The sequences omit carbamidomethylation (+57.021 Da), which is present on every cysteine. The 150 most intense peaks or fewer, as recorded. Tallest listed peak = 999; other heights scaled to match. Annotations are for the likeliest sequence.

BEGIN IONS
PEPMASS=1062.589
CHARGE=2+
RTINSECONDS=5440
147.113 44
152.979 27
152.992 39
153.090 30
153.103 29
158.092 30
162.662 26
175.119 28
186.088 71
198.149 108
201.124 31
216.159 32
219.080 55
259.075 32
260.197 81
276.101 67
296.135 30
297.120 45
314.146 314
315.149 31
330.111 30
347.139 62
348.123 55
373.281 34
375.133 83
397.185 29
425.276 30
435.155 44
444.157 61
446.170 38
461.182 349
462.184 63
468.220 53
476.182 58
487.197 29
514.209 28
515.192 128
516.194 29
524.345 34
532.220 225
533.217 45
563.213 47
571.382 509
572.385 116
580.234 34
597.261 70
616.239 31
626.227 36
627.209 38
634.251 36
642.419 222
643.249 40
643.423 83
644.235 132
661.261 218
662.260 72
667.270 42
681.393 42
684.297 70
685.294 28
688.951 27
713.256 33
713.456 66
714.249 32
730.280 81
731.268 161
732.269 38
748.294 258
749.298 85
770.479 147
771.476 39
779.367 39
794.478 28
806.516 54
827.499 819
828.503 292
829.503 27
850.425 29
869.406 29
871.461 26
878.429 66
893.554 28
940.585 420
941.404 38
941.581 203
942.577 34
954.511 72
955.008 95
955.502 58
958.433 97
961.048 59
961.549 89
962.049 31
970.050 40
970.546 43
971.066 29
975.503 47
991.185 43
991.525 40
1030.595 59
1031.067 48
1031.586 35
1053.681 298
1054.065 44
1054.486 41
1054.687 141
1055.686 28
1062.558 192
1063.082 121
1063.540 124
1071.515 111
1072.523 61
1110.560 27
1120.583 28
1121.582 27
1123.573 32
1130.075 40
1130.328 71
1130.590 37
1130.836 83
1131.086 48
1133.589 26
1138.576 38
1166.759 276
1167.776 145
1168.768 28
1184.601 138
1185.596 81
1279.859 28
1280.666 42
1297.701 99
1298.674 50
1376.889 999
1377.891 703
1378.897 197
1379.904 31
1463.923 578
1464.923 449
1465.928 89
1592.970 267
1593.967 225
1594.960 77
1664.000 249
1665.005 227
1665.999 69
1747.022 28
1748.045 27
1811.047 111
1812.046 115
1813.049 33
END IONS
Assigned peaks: 147.113 (y1); 260.197 (y2); 373.281 (y3); 571.382 (y5); 642.419 (y6); 713.456 (y7); 770.479 (y8); 827.499 (y9); 940.585 (y10); 1166.759 (y12); 1376.889 (y14); 688.951 (y14 2+); 1463.923 (y15); 1592.970 (y16); 1664.000 (y17); 1811.047 (y18); 970.050 (y19 2+); 186.088 (b2); 314.146 (b3); 461.182 (b4); 532.220 (b5); 661.261 (b6); 748.294 (b7); 958.433 (b9); 1071.515 (b10); 1184.601 (b11); 961.048 (y19-H2O 2+); 296.135 (b3-H2O); 297.120 (b3-NH3); 397.185 (b4-CH4SO); 444.157 (b4-NH3); 468.220 (b5-CH4SO); 514.209 (b5-H2O); 515.192 (b5-NH3); 597.261 (b6-CH4SO); 643.249 (b6-H2O); 644.235 (b6-NH3); 684.297 (b7-CH4SO); 730.280 (b7-H2O); 731.268 (b7-NH3); 941.404 (b9-NH3); 1054.486 (b10-NH3); 1280.666 (b12-NH3); 158.092 (a2); 1030.595 (prec-CH4SO 2+); 219.080 (M[Oxidation]A internal); 276.101 (QM[Oxidation] internal); 330.111 (M[Oxidation]AE-H2O internal); 347.139 (AQM[Oxidation] internal); 348.123 (M[Oxidation]AE internal); 425.276 (PTLL internal); 435.155 (M[Oxidation]AES internal); 476.182 (QM[Oxidation]AE internal); 315.149 (b3 13C); 462.184 (b4 13C); 516.194 (b5-NH3 13C); 572.385 (y5 13C); 643.423 (y6 13C); 662.260 (b6 13C); 685.294 (b7-CH4SO 13C); 732.269 (b7-NH3 13C); 749.298 (b7 13C); 771.476 (y8 13C); 828.503 (y9 13C); 829.503 (y9 13C2); 941.581 (y10 13C); 942.577 (y10 13C2); 961.549 (y19-H2O 2+ 13C); 962.049 (y19-H2O 2+ 13C2); 970.546 (y19 2+ 13C); 1072.523 (b10 13C); 1185.596 (b11 13C); 1377.891 (y14 13C); 1378.897 (y14 13C2); 1379.904 (y14 13C3); 1464.923 (y15 13C); 1465.928 (y15 13C2); 1593.967 (y16 13C); 1594.960 (y16 13C2); 1665.005 (y17 13C); 1665.999 (y17 13C2); 1812.046 (y18 13C); 1813.049 (y18 13C2)
Ranking:
  NAQM[Oxidation]AESPILLIGGAAPTLLK, very likely, 90%
  NAQM[Oxidation]AESPLLLIGGAAPTLLK, long shot, 10%
Mass alone cannot separate the I and L versions.
Modified residues: oxidation on M4 | Formula: C94H162N24O29S | Monoisotopic mass: 2123.1660 Da | Backbone bonds with an ion: 17 of 20 | Residues the ladder does not order: N1-A2, P8-I9, P17-T18

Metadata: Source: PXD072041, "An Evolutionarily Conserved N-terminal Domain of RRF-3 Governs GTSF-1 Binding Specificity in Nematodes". Species in the dataset: Caenorhabditis briggsae and Pristionchus pacificus. Experimental condition: material: whole animals (gravid adults); genotype: wild type; treatment: IgG control (rabbit IgG); time: adult; extract: immunoprecipitation. Digestion enzyme: trypsin. Recorded with HCD fragmentation (instrument: Q Exactive Plus).